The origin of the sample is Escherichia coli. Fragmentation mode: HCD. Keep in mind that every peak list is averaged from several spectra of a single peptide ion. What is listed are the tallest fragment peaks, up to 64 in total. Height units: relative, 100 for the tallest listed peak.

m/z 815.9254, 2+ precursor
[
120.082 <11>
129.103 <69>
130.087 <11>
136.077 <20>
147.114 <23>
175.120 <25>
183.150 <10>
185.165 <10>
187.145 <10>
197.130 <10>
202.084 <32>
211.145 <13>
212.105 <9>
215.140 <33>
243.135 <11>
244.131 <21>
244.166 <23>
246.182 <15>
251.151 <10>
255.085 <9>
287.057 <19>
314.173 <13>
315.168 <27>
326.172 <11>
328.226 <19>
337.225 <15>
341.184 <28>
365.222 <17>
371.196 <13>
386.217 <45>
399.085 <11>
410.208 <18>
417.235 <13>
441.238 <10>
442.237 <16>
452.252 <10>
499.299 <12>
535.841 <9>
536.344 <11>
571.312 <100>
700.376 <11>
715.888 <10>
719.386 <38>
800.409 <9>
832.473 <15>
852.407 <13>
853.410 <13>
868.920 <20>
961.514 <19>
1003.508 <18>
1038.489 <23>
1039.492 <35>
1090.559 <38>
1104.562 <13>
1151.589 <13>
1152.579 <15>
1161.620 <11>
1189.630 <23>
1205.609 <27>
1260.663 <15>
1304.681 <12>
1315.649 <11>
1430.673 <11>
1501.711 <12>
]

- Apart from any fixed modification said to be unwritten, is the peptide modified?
  Nope.

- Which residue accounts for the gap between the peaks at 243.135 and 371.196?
  The residue matching the gap of 128.061 is glutamine (Q), residue mass 128.059.

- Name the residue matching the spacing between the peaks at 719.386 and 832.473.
  A difference of 113.087 is observed; it matches leucine or isoleucine (L/I), residue mass 113.084.

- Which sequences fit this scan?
  IEQAVEELGYIPNR
Chance of being right: 0.99

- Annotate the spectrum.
  136.077 = imm Y, 175.120 = y1, 215.140 = a2, 243.135 = b2, 371.196 = b3, 386.217 = y3, 442.237 = b4, 499.299 = y4, 719.386 = y6, 832.473 = y7, 961.514 = y8, 1090.559 = y9, 1189.630 = y10, 1260.663 = y11

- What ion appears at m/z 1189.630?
  m/z 1189.630 corresponds to y10, i.e. the last 10 residues (VEELGYIPNR), charge 1+.